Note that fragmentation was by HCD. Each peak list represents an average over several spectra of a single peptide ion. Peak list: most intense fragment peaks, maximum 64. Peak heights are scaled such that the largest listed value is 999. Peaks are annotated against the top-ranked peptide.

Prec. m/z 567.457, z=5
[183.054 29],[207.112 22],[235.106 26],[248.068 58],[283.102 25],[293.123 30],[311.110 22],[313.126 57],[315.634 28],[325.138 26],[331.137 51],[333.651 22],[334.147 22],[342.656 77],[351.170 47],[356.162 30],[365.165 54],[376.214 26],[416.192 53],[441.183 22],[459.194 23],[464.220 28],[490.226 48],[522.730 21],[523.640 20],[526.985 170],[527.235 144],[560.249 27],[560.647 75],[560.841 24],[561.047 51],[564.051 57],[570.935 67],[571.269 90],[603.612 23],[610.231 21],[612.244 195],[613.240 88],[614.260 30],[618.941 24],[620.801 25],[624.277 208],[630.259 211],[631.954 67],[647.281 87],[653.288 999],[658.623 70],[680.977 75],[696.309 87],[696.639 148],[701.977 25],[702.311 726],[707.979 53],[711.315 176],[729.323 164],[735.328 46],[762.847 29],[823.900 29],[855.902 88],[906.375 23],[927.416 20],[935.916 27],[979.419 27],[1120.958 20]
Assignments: {"y16+++": 653.288, "y17+++": 702.311, "b5": 630.259, "y15+++": 624.277, "b5-H2O": 612.244, "b6-H2O": 711.315, "b6": 729.323, "y14+++ isotope": 571.269, "b5-NH3": 613.240, "y14++": 855.902, "y14+++": 570.935, "int SC(+57.02)": 248.068, "precursor-NH3^5": 564.051, "b2-H2O": 313.126, "b2": 331.137, "y18+++": 735.328, "y12++": 762.847, "y14-CH4SO++": 823.900, "y7++": 464.220, "y15++": 935.916, "y16++": 979.419, "y3": 376.214, "int FS": 235.106, "y10++": 620.801, "b3": 459.194, "int FS-CO": 207.112, "b3-H2O": 441.183}
Rank 1: W(+15.99)QQGNVFSC(+57.02)SVM(+15.99)HEALHNHYTQK
Chance of being right: 80%
Other contenders: W(+15.99)QQGNVFSC(+57.02)SVMH(+15.99)EALHNHYTQK (15%)